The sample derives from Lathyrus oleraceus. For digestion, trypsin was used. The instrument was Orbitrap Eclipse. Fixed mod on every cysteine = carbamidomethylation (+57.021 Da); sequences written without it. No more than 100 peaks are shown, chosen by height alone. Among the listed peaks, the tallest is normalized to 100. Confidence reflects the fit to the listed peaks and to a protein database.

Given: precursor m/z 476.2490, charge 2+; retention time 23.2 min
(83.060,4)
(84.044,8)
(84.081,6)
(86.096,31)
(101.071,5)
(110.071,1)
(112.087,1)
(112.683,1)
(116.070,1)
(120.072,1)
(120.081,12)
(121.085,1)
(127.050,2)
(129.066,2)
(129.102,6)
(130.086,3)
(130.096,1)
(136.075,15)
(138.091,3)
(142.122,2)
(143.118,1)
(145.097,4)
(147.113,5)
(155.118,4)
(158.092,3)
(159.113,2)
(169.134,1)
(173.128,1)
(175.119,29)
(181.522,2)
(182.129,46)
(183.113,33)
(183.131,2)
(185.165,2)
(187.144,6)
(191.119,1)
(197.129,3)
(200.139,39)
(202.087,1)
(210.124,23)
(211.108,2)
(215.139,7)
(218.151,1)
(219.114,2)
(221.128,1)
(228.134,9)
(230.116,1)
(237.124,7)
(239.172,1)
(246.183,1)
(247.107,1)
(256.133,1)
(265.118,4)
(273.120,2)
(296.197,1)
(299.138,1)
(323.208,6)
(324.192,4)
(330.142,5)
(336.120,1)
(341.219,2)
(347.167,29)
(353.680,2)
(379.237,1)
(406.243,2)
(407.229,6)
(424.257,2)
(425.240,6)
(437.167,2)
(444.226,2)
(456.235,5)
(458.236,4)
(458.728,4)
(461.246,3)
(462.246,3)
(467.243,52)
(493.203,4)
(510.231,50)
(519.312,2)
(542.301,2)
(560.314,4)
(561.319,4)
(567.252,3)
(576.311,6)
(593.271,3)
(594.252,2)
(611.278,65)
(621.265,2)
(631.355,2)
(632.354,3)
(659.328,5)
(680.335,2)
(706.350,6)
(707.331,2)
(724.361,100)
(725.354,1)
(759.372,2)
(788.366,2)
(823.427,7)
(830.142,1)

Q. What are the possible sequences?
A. QVLTYGDR, probability 0.99

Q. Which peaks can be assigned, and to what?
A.
84.044,Q-NH3 immonium
86.096,L/I immonium
101.071,a1
112.087,R-NH3 immonium
136.075,Y immonium
158.092,y1-NH3
175.119,y1
187.144,int(LT-CO)
197.129,int(LT-H2O)
200.139,a2
210.124,b2-H2O
211.108,b2-NH3
215.139,int(LT)
228.134,b2
237.124,int(TY-CO)
247.107,y4-NH3++
265.118,int(TY)
273.120,y2-NH3
323.208,b3-H2O
324.192,b3-NH3
330.142,y3-NH3
336.120,int(YGD)
341.219,b3
347.167,y3
353.680,y6-H2O++
424.257,b4-H2O
425.240,b4-NH3
437.167,int(TYGD)
467.243,p-H2O++
493.203,y4-NH3
510.231,y4
593.271,y5-H2O
594.252,y5-NH3
611.278,y5
706.350,y6-H2O
707.331,y6-NH3
724.361,y6
759.372,b7-H2O
823.427,y7

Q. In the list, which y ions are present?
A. y1, y3, y4, y5, y6 and y7.

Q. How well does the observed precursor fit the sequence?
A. The computed m/z is 476.2483; the error is therefore +1.4 ppm.

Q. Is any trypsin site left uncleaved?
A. Count: 0.